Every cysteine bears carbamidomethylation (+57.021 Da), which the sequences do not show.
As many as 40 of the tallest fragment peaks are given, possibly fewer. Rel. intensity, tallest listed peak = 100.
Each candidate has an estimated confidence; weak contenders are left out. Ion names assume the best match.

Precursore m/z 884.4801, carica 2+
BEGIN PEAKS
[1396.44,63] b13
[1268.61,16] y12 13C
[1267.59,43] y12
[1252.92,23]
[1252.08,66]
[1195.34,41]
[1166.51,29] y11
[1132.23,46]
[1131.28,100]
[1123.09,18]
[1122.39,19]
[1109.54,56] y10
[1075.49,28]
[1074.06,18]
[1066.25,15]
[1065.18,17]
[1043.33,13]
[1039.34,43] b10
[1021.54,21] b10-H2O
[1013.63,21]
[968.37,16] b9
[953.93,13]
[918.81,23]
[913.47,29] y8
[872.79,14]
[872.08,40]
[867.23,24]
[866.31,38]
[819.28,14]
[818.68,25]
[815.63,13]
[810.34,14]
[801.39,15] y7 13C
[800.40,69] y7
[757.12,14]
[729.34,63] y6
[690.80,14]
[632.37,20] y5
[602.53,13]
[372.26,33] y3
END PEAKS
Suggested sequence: EEE[Methyl]VTGPVIAPLFPQK (0.30); alternatively E[Methyl]EEVTGPVIAPLFPQK (0.30); alternatively EE[Methyl]EVTGPVIAPLFPQK (0.30)
Taxon: Homo sapiens

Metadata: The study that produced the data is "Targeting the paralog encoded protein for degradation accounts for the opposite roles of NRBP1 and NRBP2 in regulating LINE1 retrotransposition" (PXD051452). The origin of the sample is Homo sapiens. Sample conditions: strain: MCF-7; material: cells; extract: immunoprecipitate, in-gel trypsin digest. Protease: trypsin. Fragment tolerance: 0.5 m/z.